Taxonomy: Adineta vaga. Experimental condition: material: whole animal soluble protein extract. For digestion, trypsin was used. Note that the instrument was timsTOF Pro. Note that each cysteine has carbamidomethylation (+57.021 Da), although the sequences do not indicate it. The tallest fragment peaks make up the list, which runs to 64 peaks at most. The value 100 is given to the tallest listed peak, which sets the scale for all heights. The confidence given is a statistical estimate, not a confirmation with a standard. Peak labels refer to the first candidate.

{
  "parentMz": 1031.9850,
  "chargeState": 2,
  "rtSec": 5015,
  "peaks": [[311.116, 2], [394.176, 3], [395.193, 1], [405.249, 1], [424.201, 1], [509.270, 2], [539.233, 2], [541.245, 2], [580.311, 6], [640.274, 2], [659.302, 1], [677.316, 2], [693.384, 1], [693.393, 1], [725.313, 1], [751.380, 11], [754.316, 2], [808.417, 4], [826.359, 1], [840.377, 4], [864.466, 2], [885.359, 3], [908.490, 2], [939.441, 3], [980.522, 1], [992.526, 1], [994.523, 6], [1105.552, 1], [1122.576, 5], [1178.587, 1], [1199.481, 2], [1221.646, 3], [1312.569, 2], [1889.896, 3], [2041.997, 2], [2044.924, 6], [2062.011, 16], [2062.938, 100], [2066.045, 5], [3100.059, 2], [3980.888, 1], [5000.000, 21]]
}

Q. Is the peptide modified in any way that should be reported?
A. Yes, the peptide has acetylation on the N-terminus.

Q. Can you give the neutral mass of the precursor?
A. The value is 2061.955 Da, the product of (m/z − 1.00728) and 2.

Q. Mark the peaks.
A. 394.18 = y3; 541.25 = y4; 751.38 = y6; 864.47 = y7; 992.53 = y8; 1178.59 = y10; 1889.90 = y16; 311.12 = b2; 424.20 = b3; 539.23 = b4; 640.27 = b5; 754.32 = b6; 885.36 = b7; 1199.48 = b10; 1312.57 = b11; 2062.94 = precursor

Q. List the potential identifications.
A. (ac)-MHLDTNMGEQLPLFSCK
Conf.: probable, 90%

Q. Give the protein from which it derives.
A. WH1 domain-containing protein (EDS130_LOCUS8639, A0A813Y5B1, Adineta ricciae), residues 1 to 17; the same sequence is also encoded elsewhere (other genes: 5).

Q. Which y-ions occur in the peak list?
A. y3, y4, y6, y7, y8, y10 and y16.

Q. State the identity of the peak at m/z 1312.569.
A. The peak at m/z 1312.569 belongs to b11, i.e. the first 11 residues (MHLDTNMGEQL), charge 1+.